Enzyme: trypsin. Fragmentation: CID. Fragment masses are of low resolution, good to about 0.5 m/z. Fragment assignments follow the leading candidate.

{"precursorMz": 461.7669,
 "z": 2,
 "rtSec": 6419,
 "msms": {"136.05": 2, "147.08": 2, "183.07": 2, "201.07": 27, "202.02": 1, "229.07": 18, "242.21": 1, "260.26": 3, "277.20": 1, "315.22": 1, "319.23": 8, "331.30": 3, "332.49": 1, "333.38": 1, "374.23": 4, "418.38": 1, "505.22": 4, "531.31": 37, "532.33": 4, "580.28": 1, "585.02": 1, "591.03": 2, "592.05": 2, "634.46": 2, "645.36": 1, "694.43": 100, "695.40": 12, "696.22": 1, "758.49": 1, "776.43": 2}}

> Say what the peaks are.
147.08,y1
260.26,y2
331.30,y3
531.31,y5
694.43,y6
229.07,b2
505.22,b4
776.43,b7
374.23,b3-H2O
201.07,a2
136.05,immonium Y
532.33,y5 isotope
695.40,y6 isotope

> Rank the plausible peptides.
{"DLYLSALK": "99%"}